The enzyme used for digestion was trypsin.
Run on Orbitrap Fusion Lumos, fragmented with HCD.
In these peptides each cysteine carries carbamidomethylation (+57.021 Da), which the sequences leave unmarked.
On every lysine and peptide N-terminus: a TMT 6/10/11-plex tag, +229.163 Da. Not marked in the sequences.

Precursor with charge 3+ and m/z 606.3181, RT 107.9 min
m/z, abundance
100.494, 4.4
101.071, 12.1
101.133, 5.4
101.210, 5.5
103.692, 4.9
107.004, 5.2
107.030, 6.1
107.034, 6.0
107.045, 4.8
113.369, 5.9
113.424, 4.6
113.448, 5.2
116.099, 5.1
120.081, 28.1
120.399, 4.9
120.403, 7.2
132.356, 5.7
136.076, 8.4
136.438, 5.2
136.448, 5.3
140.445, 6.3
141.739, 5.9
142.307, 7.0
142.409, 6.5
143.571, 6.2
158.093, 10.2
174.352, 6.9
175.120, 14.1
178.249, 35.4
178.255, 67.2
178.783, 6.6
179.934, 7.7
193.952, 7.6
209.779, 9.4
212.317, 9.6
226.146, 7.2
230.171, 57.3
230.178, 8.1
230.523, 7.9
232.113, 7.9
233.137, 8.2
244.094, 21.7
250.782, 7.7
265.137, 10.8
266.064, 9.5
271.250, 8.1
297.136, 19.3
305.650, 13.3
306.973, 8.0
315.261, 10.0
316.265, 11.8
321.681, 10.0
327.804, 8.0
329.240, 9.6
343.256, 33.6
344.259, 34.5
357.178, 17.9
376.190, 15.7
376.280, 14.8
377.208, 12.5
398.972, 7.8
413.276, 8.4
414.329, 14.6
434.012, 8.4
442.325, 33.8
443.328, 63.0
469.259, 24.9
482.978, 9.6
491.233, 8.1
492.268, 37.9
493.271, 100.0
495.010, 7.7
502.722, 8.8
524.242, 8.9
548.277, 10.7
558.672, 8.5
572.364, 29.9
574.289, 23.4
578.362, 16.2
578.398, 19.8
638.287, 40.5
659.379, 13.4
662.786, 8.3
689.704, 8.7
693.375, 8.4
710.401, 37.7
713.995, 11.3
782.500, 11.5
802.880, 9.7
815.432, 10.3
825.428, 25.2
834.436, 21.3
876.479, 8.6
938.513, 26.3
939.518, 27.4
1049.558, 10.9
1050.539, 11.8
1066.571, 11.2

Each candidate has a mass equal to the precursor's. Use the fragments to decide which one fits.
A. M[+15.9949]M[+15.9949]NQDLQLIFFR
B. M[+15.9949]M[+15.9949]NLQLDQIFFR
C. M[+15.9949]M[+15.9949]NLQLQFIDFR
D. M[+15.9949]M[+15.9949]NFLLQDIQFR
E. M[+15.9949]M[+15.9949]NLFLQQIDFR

Answer: B (M[+15.9949]M[+15.9949]NLQLDQIFFR). How many b and y ions match? 5 for A, 9 for B, 7 for C, 4 for D and 5 for E.

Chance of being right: 0.99
What each peak is: 175.120 is y1 | 469.259 is y3 | 710.401 is y5 | 825.428 is y6 | 938.513 is y7 | 1066.571 is y8 | 377.208 is b1 | 524.242 is b2 | 638.287 is b3 | 158.093 is y1-NH3 | 693.375 is y5-NH3 | 574.289 is b3-CH4SO | 815.432 is b5-CH4SO | 101.071 is immonium Q | 120.081 is immonium F | 230.171 is intact tag | 939.518 is y7 isotope